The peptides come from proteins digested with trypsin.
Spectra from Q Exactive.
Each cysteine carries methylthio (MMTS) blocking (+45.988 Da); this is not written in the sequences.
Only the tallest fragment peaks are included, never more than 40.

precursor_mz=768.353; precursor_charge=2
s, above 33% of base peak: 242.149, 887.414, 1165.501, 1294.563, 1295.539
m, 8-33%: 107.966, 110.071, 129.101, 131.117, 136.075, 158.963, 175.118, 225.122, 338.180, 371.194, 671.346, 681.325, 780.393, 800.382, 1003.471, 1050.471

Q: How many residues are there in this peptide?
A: It has 12 residues.

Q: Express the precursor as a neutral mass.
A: Using (m/z − 1.00728) × 2, the mass is 1534.691 Da.

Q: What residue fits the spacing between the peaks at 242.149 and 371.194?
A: Taking the difference yields 129.045, in agreement with glutamate (E), residue mass 129.043.

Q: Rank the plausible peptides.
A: LQEDYSEYAVYR
Confidence in the match: 0.99

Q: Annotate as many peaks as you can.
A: 175.118: y1 | 338.180: y2 | 671.346: y5 | 800.382: y6 | 887.414: y7 | 1050.471: y8 | 1165.501: y9 | 1294.563: y10 | 242.149: b2 | 371.194: b3 | 225.122: b2-NH3 | 136.075: immonium Y

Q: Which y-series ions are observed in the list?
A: y1, y2, y5, y6, y7, y8, y9 and y10.

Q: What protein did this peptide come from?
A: Inactive metallocarboxypeptidase ECM14 (ECM14, P38836), residues 25 to 36.

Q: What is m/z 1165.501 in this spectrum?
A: m/z 1165.501: y9, the last 9 residues (DYSEYAVYR), charge 1+.

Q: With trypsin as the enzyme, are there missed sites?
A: No site was missed.